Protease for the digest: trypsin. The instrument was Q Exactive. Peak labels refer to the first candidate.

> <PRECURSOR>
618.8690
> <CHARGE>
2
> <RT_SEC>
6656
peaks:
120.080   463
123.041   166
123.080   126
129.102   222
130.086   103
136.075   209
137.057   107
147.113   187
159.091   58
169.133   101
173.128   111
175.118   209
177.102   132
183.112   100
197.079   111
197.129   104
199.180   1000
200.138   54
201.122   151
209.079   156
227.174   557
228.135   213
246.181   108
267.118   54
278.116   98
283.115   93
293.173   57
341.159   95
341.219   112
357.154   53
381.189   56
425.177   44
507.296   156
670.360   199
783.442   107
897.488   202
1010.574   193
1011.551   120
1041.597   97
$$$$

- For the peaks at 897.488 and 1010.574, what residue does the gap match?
  The residue mass of leucine or isoleucine (L/I) is 113.084, which matches the gap of 113.086.

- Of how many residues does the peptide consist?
  10 residues long.

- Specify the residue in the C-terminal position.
  Residue: lysine (K).

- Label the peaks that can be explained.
  147.113 y1 +K | 246.181 y2 +V | 507.296 y4 +NF | 670.360 y5 +Y | 783.442 y6 +L | 897.488 y7 +N | 1010.574 y8 +L | 227.174 b2 +LL | 129.102 y1-H2O | 130.086 y1-NH3 | 199.180 a2 | 200.138 int. LN-CO | 228.135 int. LN | 278.116 int. YN | 341.219 int. LLN | 120.080 F immonium | 136.075 Y immonium

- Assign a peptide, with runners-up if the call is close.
  LLLNLYNFVK (prob. 99%)

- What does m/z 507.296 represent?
  You are looking at y4 at m/z 507.296, which corresponds to the last 4 residues (NFVK), charge 1+.